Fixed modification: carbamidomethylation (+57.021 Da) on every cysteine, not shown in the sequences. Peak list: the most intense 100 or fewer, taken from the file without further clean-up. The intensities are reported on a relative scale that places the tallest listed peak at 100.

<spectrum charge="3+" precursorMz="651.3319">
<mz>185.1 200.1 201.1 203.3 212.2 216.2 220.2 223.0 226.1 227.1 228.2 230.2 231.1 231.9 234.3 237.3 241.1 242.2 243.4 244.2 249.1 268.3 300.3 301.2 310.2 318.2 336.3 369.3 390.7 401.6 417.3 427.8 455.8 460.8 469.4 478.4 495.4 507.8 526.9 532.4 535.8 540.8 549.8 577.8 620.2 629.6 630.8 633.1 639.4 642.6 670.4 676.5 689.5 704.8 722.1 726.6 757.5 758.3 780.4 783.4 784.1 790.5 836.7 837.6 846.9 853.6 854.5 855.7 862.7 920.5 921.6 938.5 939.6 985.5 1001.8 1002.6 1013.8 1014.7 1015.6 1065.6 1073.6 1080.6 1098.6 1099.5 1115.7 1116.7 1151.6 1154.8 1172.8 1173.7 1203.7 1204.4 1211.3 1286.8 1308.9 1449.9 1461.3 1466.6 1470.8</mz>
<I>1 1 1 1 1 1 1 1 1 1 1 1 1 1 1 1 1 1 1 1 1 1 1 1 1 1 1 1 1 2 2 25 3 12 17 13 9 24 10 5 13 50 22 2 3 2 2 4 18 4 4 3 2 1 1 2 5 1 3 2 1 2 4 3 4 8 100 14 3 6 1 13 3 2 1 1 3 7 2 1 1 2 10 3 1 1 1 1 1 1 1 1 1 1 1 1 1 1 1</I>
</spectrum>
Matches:
  LQLHGACGTCPSSTITLK(+8), very strong
Chemical formula: C75[13C]6H138N22[15N]2O27S2; Precursor error: -0.4 ppm; Matched intensity: 66%; Bond coverage: 5 of 17; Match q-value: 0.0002; Order not fixed by the main ion series: L1-C7, G8-T9, S13-K18
Matched peaks: 427.8 y8++, 460.8 b9-H2O++, 507.8 y9++, 532.4 b5-NH3+, 540.8 b10-H2O++, 549.8 b10++, 577.8 y11-H2O++, 670.4 y6+, 676.5 b13-H2O++, 757.5 y7+, 758.3 y7+ 13C, 780.4 b7+, 783.4 b15-H2O++, 790.5 y15-H2O++, 836.7 y8-H2O+, 854.5 y8+, 855.7 y8+ 13C, 938.5 b9+, 939.6 b9+ 13C, 1014.7 y9+, 1015.6 y9+ 13C, 1098.6 b10+, 1099.5 b10+ 13C

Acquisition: organism=Staphylococcus aureus subsp. aureus str. Newman. Experimental condition: strain: Newman; material: cells; medium: chemically defined medium without methionine; treatment: methionine addition after methionine deprivation; dose: 10 mM methionine. Protease for the digest: trypsin. Fragment tolerance: 0.5 m/z.